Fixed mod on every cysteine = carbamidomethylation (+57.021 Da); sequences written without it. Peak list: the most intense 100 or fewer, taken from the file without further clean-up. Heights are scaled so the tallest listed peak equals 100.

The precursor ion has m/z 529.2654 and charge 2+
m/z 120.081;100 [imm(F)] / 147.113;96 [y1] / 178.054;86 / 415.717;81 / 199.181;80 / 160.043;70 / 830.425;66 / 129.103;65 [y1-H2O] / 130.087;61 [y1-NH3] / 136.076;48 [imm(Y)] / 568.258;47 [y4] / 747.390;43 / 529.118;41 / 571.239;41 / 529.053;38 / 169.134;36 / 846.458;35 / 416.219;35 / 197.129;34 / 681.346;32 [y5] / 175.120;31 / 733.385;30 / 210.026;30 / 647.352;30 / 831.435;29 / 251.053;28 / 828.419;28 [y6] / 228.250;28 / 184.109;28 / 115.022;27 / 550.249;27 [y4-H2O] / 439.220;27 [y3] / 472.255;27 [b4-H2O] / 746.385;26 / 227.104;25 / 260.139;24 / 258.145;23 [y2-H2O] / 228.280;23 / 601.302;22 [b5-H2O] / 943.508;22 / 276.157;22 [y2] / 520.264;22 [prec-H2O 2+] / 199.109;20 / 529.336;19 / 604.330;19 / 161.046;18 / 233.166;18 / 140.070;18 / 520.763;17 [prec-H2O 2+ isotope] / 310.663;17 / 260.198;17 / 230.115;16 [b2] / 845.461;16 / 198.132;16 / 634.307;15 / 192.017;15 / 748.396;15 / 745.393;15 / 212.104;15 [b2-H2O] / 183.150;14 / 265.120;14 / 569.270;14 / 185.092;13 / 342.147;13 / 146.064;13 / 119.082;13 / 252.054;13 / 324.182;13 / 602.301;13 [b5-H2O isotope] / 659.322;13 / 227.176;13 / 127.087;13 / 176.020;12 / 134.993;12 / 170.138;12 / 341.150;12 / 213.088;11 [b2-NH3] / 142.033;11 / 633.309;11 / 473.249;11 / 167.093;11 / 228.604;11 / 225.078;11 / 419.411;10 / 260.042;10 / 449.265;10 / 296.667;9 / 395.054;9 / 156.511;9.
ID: QTFIEYEK - 99%
PTMs: none; Elemental formula: C49H72N10O16; Explained intensity: 31%; Bonds covered: 6 of 7; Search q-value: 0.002; Order not fixed by the main ion series: Q1-T2

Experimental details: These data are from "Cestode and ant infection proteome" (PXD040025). Taxon: Temnothorax nylanderi. Protease: trypsin. Peptides were fragmented with HCD and the spectra were recorded on Q Exactive HF.